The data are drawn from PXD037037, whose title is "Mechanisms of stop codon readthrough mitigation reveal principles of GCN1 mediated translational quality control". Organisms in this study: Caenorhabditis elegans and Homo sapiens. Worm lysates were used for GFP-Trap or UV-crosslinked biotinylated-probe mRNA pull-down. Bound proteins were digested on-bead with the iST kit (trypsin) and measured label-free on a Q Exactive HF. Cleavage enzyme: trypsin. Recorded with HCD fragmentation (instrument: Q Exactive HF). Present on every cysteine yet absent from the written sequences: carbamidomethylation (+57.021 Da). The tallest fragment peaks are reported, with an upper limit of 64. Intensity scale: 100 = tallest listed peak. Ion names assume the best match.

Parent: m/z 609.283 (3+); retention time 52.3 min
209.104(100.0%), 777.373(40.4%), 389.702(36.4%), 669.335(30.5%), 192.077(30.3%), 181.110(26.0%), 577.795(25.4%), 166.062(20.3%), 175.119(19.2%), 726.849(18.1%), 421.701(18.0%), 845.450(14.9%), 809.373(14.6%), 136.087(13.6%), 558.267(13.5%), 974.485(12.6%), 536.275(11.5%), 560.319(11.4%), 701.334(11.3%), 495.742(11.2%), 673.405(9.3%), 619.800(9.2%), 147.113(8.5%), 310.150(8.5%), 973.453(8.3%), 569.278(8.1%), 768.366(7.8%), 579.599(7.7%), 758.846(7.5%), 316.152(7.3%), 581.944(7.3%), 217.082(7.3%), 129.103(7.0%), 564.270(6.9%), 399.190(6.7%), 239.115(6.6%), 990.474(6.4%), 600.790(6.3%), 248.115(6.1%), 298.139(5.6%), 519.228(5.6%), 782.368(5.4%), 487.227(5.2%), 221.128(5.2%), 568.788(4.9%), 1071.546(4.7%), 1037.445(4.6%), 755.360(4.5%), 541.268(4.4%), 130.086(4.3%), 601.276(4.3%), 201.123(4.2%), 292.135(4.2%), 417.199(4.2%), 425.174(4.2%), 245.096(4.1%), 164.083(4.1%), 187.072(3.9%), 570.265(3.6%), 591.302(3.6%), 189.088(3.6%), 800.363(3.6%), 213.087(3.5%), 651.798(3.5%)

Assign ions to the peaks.
- y1, 175.119
- y6++, 421.701
- y9++, 601.276
- y10++, 651.798
- y11++, 701.334
- y12++, 758.846
- y13++, 809.373
- b2, 209.104
- b3, 310.150
- b4, 425.174
- y4-NH3, 591.302
- y6-CH4SO++, 389.702
- y8-CH4SO, 990.474
- y8-NH3, 1037.445
- y8-NH3++, 519.228
- y9-CH4SO++, 569.278
- y10-CH4SO++, 619.800
- y11-CH4SO++, 669.335
- y12-CH4SO++, 726.849
- y13-CH4SO++, 777.373
- y13-H2O++, 800.363
- a2, 181.110
- internal TDV-H2O, 298.139
- internal TDV, 316.152
- internal TDVT, 417.199

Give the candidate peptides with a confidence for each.
AHTDVTFPDM[Oxidation]SNYRR (98%)

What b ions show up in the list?
b2, b3 and b4.

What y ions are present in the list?
y1, y6, y9, y10, y11, y12 and y13.

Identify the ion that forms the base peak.
m/z 209.104 is b2: the first 2 residues (AH), charge 1+.

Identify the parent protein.
Cytochrome b-c1 complex subunit Rieske, mitochondrial (isp-1, O44512, Caenorhabditis elegans), residues 79 to 93.